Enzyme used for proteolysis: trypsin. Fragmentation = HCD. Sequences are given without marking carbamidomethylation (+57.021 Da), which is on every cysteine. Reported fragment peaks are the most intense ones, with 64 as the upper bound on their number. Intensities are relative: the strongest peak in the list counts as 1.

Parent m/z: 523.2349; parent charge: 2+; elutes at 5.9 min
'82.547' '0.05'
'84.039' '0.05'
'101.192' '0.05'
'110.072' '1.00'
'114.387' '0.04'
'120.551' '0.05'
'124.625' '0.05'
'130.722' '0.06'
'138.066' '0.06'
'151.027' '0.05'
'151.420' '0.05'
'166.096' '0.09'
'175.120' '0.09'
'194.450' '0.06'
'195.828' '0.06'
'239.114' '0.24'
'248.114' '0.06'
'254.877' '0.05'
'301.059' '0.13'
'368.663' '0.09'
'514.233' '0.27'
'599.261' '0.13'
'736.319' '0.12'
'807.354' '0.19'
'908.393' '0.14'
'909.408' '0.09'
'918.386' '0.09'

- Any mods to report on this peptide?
  No, none to report.

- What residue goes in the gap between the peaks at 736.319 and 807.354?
  The residue mass of alanine (A) is 71.037, which matches the gap of 71.035.

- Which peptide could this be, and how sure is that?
  HTAHTCYR
Chance of being right: 99%

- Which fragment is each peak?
  y1+ = 175.120, y4+ = 599.261, y5+ = 736.319, y5++ = 368.663, y6+ = 807.354, b2+ = 239.114, parent-H2O++ = 514.233, immonium H = 110.072

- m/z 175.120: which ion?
  The identity of the m/z 175.120 peak is y1+: the last residue (R), charge 1+.

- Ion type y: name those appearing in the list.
  y1, y4, y5 and y6.

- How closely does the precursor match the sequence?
  Theoretical m/z 523.2353; mass error -0.7 ppm.

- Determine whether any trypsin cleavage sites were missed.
  No site was missed.